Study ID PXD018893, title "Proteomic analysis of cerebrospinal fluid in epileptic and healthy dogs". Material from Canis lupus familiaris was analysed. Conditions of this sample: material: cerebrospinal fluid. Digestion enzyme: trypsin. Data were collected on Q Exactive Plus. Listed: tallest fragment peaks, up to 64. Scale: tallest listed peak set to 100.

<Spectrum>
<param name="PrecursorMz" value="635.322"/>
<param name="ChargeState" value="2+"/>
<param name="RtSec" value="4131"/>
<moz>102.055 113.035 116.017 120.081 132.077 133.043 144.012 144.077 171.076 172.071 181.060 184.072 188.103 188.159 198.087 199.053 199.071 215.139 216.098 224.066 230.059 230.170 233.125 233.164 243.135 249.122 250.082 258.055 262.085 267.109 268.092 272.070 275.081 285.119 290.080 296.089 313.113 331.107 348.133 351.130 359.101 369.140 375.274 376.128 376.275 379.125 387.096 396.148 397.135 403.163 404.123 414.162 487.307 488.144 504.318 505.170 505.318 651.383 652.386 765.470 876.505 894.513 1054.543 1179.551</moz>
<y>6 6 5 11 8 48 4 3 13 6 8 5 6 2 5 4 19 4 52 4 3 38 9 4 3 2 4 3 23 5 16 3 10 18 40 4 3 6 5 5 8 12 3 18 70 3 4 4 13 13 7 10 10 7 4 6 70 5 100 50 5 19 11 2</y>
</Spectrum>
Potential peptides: {"TNC(+57.02)ELFEK(+229.16)": "99%"}
Modified residues: carbamidomethylation on C3 and a TMT 6/10/11-plex tag on K8 | Chemical formula: C52[13C]4H89N12[15N]O18S | Cleavages seen: 6 of 7 | Order not fixed by the main ion series: T1-N2
Interpreted peaks: 652.386 -> y_3, 505.318 -> y_2, 376.275 -> y_1, 216.098 -> b_2, 765.470 -> y_4, 133.043 -> C(cam) immonium, 290.080 -> internal C(+57.02)E, 230.170 -> intact tag, 262.085 -> internal C(+57.02)E-CO, 894.513 -> y_5, 199.071 -> b_2-NH3, 376.128 -> b_3, 403.163 -> internal C(+57.02)EL, 120.081 -> F immonium, 1054.543 -> y_6, 275.081 -> internal NC(+57.02), 487.307 -> y_2-H2O, 359.101 -> b_3-NH3, 404.123 -> internal NC(+57.02)E, 488.144 -> b_4-NH3, 505.170 -> b_4, 188.103 -> a_2, 102.055 -> E immonium, 198.087 -> b_2-H2O, 348.133 -> a_3, 876.505 -> y_5-H2O, 215.139 -> internal EL-CO, 272.070 -> internal C(+57.02)E-H2O, 243.135 -> internal EL